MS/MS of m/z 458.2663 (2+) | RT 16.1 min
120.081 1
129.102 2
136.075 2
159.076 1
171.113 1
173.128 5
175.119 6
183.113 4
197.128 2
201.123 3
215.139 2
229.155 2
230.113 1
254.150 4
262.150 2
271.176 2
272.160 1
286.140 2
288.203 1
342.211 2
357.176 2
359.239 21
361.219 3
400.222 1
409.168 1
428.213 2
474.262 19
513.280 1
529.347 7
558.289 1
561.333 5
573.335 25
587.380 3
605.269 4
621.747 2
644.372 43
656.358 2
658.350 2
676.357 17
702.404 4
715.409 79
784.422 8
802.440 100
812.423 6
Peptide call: LSAAVDAIR (prob. 99%)
Modifications: none; Chemical formula: C39H70N12O13; Theoretical neutral mass: 914.5185 Da; Matched intensity: 82%; Bond coverage: 8 of 8; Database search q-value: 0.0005
Fragment matches: 175.119: y1; 288.203: y2; 359.239: y3; 474.262: y4; 573.335: y5; 644.372: y6; 715.409: y7; 802.440: y8; 201.123: b2; 272.160: b3; 271.176: y2-NH3; 342.211: y3-NH3; 784.422: y8-H2O; 183.113: b2-H2O; 254.150: b3-H2O; 173.128: a2; 159.076: internal SA; 171.113: internal AV; 230.113: internal SAA; 286.140: internal AVD; 357.176: internal AAVD

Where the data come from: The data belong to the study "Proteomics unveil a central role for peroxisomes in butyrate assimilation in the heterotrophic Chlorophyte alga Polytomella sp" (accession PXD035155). Sample source (organism): Polytomella sp. SAG 198.80. Sample conditions: strain: SAG 198.80; material: cells; medium: HAP medium with acetate (1 gC/L); time: exponential growth phase. Protease: trypsin. For these measurements the instrument was Q Exactive HF.